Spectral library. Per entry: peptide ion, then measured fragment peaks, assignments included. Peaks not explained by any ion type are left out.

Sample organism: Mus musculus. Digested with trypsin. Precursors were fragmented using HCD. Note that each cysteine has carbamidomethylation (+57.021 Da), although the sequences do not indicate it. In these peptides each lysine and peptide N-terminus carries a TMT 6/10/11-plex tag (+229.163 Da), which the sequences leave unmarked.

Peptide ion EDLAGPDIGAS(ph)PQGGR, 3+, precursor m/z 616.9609
155.082,14 internal GP
175.120,13 y1
213.088,51 internal PD
226.119,12 internal PQ
230.171,42 intact tag
270.109,38 internal GPD
289.163,14 y3
417.222,11 y4
474.241,100 b2
514.275,68 y5
583.297,12 y6-H3PO4
587.325,49 b3
654.333,13 y7-H3PO4
658.362,46 b4
711.356,56 y8-H3PO4
715.386,68 b5
824.440,12 y9-H3PO4
927.465,73 b7
Certainty: 0.99

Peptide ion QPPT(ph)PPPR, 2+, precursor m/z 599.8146
112.087,4 R-NH3 immonium
157.109,1 y1-H2O
158.093,2 y1-NH3
175.119,11 y1
195.113,4 internal PP
230.171,33 intact tag
255.146,5 y2-NH3
272.172,10 y2
275.161,2 y5-H3PO4(2+)
330.234,31 a1
351.215,2 y3-H2O
352.199,15 y3-NH3
358.229,88 b1
369.226,14 y3
376.128,1 internal PPT(ph)
448.267,2 y4-H2O
449.252,10 y4-NH3
455.283,11 b2
466.279,100 y4
524.339,2 a3
549.315,12 y5-H3PO4
550.826,36 precursor-H3PO4(2+)
635.373,31 b4-H3PO4
646.367,6 y6-H3PO4
743.423,10 y7-H3PO4
Certainty: 0.99